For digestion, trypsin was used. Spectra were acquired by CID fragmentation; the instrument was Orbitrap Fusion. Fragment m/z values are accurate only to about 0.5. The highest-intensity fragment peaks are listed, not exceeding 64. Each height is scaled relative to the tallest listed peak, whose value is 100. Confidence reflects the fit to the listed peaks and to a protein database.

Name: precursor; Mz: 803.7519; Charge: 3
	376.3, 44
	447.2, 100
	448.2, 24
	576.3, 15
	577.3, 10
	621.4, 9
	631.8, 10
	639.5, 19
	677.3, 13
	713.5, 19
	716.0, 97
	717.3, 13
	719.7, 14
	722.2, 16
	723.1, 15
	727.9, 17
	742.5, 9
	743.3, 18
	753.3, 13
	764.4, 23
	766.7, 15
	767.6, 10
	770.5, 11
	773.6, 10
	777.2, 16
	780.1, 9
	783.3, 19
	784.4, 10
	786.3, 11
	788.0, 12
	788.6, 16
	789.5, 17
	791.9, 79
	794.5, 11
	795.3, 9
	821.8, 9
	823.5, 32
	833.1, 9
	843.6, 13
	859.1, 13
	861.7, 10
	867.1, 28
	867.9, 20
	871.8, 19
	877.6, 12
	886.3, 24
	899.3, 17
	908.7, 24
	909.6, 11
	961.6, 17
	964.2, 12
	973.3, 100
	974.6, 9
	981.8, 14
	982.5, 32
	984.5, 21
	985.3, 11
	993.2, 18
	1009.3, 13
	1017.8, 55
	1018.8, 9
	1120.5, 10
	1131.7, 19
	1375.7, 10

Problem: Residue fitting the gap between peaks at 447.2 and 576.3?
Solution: Gap of 129.1 observed, consistent with residue mass 129.0 for glutamate (E).

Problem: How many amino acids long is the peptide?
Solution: The peptide has 20 residues.

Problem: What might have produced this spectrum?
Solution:
- DIPVTIMDVFDQSALSTEAK[TMT6plex]	99%

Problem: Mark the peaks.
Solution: b(18)-H2O++ (973.3), y(2)+ (447.2), b(19)++ (1017.8), y(1)+ (376.3), b(15)++ (823.5), b(16)++ (867.1), b(17)-H2O++ (908.7), y(14)++ (886.3), y(2)+ M+1 (448.2), y(5)+ (764.4), b(9)+ (984.5), b(6)+ (639.5), y(11)++ (713.5), b(10)+ (1131.7), y(16)++ (993.2), y(3)+ (576.3), y(4)+ (677.3), y(6)+ (877.6), b(7)+ (770.5), b(6)-H2O+ (621.4)

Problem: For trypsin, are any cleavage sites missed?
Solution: None were missed.

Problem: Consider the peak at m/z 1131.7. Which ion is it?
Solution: At m/z 1131.7: b(10)+, corresponding to the first 10 residues (DIPVTIMDVF), charge 1+.